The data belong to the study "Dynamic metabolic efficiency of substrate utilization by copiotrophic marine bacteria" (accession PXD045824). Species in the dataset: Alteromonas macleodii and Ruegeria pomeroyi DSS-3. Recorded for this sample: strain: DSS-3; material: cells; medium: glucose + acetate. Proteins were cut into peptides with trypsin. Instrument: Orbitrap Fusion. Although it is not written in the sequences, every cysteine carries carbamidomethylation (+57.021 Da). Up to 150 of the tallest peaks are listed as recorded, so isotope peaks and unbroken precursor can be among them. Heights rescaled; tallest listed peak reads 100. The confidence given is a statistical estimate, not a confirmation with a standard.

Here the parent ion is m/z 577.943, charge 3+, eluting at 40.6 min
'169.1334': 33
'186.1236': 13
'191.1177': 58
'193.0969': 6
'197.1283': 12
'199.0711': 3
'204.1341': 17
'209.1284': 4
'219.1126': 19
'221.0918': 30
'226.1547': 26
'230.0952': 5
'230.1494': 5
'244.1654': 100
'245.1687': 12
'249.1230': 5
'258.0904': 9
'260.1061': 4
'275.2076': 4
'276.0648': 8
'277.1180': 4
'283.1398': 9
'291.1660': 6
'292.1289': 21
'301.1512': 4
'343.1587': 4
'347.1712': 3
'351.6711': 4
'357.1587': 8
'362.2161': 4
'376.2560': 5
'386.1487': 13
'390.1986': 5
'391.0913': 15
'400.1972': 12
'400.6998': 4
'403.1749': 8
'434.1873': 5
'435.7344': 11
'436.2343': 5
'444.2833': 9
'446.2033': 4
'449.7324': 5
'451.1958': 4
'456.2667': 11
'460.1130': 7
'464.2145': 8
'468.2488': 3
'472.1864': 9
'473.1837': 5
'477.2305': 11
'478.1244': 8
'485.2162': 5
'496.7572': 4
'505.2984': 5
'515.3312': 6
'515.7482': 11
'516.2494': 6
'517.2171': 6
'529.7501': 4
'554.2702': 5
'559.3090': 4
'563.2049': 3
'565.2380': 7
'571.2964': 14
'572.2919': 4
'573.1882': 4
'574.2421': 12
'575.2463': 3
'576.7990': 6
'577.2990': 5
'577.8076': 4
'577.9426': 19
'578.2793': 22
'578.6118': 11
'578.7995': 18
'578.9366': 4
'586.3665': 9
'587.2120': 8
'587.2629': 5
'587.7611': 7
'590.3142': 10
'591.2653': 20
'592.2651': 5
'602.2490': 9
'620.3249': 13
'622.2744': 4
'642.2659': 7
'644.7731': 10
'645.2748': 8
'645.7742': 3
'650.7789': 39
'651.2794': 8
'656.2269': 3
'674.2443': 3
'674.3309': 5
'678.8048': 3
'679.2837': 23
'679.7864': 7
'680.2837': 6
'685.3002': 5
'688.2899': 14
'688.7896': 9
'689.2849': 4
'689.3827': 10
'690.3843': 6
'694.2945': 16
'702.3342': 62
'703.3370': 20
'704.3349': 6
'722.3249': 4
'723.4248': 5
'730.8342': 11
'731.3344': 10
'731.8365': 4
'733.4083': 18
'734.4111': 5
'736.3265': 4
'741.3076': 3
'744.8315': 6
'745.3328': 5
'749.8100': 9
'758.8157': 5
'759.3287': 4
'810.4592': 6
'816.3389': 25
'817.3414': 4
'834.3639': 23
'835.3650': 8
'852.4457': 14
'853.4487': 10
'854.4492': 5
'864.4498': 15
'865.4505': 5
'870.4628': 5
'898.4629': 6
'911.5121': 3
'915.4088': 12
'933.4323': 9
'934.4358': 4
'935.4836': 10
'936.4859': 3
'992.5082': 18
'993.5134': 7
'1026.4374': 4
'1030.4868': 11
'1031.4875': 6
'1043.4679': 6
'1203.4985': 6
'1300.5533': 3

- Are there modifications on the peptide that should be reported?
  No modification to report.

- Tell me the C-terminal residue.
  Lysine, symbol K.

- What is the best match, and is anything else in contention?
  MDRNGKPVCDDSLPK
Assignment confidence: 99%
Lower-ranked matches: none in contention

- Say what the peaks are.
  y2+ +PK	244.1654
y4+ +SL	444.2833
y5+ +D	559.3090
y6+ +D	674.3309
y7+ +C	834.3639
y8+ +V	933.4323
y9+ +P	1030.4868
y9++	515.7482
b3+ +MDR	403.1749
b4+ +N	517.2171
b5+ +G	574.2421
b6+ +K	702.3342
b6++	351.6711
b7++ +P	400.1972
b8+ +V	898.4629
b8++	449.7324
b9++ +C	529.7501
b10++ +D	587.2629
b11++ +D	644.7731
b12++ +S	688.2899
b13++ +L	744.8315
y2-H2O+	226.1547
b3-NH3+	386.1487
b6-NH3+	685.3002
b6-NH3++	343.1587
b12-H2O++	679.2837
b13-NH3++	736.3265
a8+	870.4628
precursor+++	577.9426
internal PVC	357.1587
internal CDD	391.0913
internal RNGK	456.2667
internal PVCD	472.1864
internal CDDS	478.1244
internal PVCDD	587.2120
internal PVCDDS	674.2443
y2+ isotope	245.1687
b7++ isotope	400.6998
y9++ isotope	516.2494
b5+ isotope	575.2463
precursor+++ isotope	578.2793
precursor+++ 2nd isotope	578.6118
b10++ isotope	587.7611
b11++ isotope	645.2748
b11++ 2nd isotope	645.7742
b12-H2O++ isotope	679.7864
b12-H2O++ 2nd isotope	680.2837
b12++ isotope	688.7896
b12++ 2nd isotope	689.2849
b6+ isotope	703.3370
b6+ 2nd isotope	704.3349
b13++ isotope	745.3328
y7+ isotope	835.3650
y8+ isotope	934.4358
y9+ isotope	1031.4875
Probable co-eluting peptide: AFESPCQVHNNCSGK (3+), giving y2+ 204.1341, b2+ 219.1126, y3+ 291.1660, y4+ 451.1958, y5+ 565.2380, y7+ 816.3389, y8+ 915.4088, y9+ 1043.4679, y10+ 1203.4985, y11+ 1300.5533